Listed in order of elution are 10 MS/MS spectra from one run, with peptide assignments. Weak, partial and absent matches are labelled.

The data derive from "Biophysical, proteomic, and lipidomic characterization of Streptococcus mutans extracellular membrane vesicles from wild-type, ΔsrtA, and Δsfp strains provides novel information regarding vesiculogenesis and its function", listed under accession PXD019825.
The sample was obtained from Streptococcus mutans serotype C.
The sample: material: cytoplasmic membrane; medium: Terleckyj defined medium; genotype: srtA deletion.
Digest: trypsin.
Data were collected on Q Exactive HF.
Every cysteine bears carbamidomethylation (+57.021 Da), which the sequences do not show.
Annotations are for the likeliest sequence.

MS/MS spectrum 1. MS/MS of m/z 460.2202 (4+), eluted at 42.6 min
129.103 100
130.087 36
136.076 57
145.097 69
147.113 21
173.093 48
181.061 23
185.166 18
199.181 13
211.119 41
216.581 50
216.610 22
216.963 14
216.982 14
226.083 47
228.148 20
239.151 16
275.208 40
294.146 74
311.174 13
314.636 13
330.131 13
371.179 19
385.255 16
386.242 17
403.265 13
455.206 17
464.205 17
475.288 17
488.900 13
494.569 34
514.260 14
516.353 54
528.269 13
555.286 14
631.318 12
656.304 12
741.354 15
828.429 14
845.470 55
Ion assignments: no ion series assigned
Ranking: no peptide assigned

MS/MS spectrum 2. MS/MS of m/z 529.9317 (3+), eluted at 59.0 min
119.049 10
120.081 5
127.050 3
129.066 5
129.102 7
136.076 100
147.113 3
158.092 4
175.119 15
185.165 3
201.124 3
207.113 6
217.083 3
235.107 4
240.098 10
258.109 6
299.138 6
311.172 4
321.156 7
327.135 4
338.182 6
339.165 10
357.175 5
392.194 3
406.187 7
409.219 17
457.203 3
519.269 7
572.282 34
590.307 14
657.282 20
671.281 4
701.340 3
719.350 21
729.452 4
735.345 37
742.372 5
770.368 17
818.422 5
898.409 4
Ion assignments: no ion series assigned
Ranking: unknown
A peptide near this m/z would explain some peaks: EQVMNSYYYAYR (3+, m/z 529.57): 175.119 -> y_1, 258.109 -> b_2, 338.182 -> y_2, 357.175 -> b_3, 409.219 -> y_3, 572.282 -> y_4, 735.345 -> y_5, 898.409 -> y_6

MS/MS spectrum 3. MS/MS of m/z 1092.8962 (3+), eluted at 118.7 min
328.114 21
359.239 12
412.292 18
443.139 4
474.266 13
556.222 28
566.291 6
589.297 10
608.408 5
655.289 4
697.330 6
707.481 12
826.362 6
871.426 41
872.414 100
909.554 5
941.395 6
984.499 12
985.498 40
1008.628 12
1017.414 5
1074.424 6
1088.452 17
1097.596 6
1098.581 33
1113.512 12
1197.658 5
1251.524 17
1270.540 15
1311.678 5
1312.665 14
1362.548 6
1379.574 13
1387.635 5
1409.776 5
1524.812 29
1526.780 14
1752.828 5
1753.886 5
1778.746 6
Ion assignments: no ion series assigned
Ranking: unknown

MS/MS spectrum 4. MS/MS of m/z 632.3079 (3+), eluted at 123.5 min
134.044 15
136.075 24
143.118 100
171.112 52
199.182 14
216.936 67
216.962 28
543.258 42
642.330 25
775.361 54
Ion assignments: 134.044 -> y_1, 143.118 -> a_2, 171.112 -> b_2, 543.258 -> PMKAD internal, 642.330 -> PMKADV internal, 775.361 -> y_7
Ranking:
- GLADGLNAFFNPMKADVD - 0.60

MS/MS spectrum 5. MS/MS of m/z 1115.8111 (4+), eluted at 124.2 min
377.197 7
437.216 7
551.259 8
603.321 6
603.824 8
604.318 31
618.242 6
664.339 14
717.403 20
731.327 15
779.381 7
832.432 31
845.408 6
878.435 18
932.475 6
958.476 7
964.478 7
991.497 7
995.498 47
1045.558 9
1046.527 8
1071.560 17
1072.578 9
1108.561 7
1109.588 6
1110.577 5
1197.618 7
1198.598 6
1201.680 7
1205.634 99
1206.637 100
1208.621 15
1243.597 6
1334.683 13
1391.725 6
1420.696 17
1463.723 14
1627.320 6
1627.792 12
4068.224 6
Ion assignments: no ion series assigned
Ranking: no reliable match

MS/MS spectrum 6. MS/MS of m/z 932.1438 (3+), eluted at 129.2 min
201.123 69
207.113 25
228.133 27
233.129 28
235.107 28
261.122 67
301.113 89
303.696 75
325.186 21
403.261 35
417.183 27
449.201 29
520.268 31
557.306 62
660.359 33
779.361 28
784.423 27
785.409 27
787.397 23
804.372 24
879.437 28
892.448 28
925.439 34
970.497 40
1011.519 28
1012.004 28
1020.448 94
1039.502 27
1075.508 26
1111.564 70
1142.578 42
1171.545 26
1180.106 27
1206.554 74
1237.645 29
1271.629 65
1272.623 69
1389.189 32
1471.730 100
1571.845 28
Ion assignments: no ion series assigned
Ranking: none found

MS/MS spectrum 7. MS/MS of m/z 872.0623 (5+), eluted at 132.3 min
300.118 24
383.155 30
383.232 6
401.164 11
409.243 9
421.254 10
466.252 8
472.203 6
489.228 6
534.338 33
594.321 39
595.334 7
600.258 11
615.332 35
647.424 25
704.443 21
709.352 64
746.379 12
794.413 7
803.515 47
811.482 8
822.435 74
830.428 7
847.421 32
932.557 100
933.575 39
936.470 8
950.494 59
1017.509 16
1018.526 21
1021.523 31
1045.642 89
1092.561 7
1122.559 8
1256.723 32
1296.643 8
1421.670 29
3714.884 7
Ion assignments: no ion series assigned
Ranking: no reliable match
A peptide near this m/z would explain some peaks: VLHALEMYESLQASIEEGDSNFGITMPEIEK (4+, m/z 870.92): 421.254 -> b_4, 534.338 -> b_5, 615.332 -> y_5, 746.379 -> y_6, 847.421 -> y_7

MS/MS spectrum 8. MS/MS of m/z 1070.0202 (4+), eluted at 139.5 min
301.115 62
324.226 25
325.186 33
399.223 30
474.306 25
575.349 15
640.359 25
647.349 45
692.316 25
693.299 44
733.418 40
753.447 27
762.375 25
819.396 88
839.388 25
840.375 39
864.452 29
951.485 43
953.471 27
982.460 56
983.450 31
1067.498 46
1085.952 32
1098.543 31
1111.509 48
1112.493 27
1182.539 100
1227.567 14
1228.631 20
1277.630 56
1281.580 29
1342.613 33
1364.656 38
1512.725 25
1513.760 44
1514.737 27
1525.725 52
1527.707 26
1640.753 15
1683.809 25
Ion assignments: no ion series assigned
Ranking: none found

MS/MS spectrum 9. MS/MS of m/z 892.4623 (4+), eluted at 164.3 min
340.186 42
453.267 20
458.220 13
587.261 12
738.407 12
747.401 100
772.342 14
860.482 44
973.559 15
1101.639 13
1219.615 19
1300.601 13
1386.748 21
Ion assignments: 340.186 -> IPE internal, 453.267 -> IPEI internal, 458.220 -> b_4, 587.261 -> b_5, 747.401 -> y_7, 860.482 -> y_8, 973.559 -> y_9, 1101.639 -> y_10, 1386.748 -> y_13
Ranking:
- TENIESAVAEENASGIPEIIIGDLQILPDAFVAK - 0.60

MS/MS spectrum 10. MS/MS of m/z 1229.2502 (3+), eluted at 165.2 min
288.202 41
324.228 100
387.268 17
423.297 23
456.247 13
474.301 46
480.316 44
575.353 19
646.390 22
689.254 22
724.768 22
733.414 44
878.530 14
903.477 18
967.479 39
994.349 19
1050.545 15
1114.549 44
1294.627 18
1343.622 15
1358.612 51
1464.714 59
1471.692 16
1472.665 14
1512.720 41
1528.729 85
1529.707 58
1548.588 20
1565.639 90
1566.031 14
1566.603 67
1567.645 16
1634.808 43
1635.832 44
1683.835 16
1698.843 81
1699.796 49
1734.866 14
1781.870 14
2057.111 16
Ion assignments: 288.202 -> y_2, 324.228 -> PLL internal, 387.268 -> y_3, 423.297 -> VPLL internal, 474.301 -> y_4, 480.316 -> PLLVG internal, 575.353 -> y_5, 646.390 -> y_6, 733.414 -> y_7, 967.479 -> y_9, 994.349 -> b_9, 1050.545 -> y_10-CH4SO, 1114.549 -> y_10, 1294.627 -> y_12-CH4SO, 1358.612 -> y_12, 1471.692 -> y_13, 1528.729 -> y_14, 1548.588 -> b_15-NH3, 1565.639 -> b_15, 1698.843 -> y_16, 2057.111 -> y_20-CH4SO
Ranking:
- WAGMCGEMAGDQTAVPLLVGIGLDEFSM(ox)SATSVLR - 0.90